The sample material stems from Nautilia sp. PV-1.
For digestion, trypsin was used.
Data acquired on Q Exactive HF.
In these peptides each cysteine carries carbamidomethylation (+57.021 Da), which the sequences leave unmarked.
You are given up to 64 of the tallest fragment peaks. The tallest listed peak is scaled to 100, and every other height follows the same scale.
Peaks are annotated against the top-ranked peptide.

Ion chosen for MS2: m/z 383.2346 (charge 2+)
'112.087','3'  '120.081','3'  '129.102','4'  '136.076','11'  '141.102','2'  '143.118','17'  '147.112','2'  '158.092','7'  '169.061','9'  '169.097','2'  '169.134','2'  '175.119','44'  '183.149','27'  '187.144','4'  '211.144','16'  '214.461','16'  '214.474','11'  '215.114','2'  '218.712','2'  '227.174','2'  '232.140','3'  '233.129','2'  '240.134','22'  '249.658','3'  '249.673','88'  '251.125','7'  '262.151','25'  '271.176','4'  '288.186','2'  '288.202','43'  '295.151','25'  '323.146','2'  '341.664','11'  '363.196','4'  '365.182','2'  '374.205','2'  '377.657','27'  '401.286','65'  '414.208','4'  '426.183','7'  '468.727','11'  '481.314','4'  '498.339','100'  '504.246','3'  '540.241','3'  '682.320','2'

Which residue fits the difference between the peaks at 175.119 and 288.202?
Peak-to-peak difference 113.083; matches leucine or isoleucine (L/I), residue mass 113.084.

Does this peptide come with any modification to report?
Reportable modification: yes; cyclisation to pyroglutamate on the N-terminus.

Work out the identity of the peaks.
y(1) +R = 175.119, y(2) +L = 288.202, y(3) +L = 401.286, y(4) +P = 498.339, y(4) 2+ = 249.673, b(2) +[Gln->pyro-Glu]-QG = 169.061, b(4) +VP = 365.182, y(1)-NH3 = 158.092, y(2)-NH3 = 271.176, y(4)-NH3 = 481.314, a(3) = 240.134, internal PL-CO = 183.149, internal PL = 211.144, internal LL = 227.174, imm. R-NH3 = 112.087

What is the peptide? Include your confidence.
- [Gln->pyro-Glu]-QGVPLLR, 0.99